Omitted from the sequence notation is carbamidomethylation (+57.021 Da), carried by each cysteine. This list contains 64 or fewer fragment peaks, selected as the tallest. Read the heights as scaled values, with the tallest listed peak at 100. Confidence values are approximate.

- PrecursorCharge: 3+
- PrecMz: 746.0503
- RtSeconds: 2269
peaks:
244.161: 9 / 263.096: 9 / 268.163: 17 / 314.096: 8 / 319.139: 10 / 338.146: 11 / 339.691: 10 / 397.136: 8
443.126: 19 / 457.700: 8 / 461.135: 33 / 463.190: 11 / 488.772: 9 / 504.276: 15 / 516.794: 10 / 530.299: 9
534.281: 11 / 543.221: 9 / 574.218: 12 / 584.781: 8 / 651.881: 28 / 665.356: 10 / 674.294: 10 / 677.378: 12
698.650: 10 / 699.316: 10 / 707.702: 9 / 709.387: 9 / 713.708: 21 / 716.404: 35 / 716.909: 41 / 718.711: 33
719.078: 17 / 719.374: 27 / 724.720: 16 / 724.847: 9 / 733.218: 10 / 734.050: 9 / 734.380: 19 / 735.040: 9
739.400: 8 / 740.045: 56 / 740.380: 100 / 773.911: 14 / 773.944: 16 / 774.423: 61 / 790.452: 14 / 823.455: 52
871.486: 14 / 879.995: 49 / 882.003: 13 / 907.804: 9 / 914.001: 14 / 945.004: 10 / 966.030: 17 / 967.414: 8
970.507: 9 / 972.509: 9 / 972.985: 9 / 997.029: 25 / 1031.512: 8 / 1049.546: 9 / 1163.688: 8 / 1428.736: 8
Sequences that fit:
1) QDSM[+15.9949]LVDELRDKLFQQVR (secure)
Molecular formula: C95H158N28O32S
Calculated monoisotopic mass: 2235.1318 Da
Precursor error: -1.2 ppm
Intensity explained: 50%
Bonds covered: 10 of 17
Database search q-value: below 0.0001
Protein match: Eosinophil peroxidase (Epx, P49290)
Measured neutral mass: 2235.129 Da
Order taken from the database: Q1-D2, S3-M4, L9-K12, Q15-V17
Peaks accounted for: b3-NH3 (314.096) | b4-NH3 (461.135) | internal DKLF (504.276) | y4 (530.299) | b5-NH3 (574.218) | y10²⁺ (651.881) | y5 (677.378) | y11²⁺ (716.404) | y11²⁺+i (716.909) | precursor-CH4SO³⁺ (724.720) | precursor-H2O³⁺ (740.045) | precursor-NH3³⁺ (740.380) | y12²⁺ (773.911) | y6 (790.452) | y13²⁺ (823.455) | y14-NH3²⁺ (871.486) | y14²⁺ (879.995) | y15-NH3²⁺ (945.004) | b16-H2O²⁺ (972.985) | y16²⁺ (997.029) | b17²⁺ (1031.512)

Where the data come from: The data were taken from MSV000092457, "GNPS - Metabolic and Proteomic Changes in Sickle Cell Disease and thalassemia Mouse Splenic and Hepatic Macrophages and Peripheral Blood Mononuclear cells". The sample was sourced from Mus musculus. The peptides come from proteins digested with trypsin. The instrument used was timsTOF Pro 2.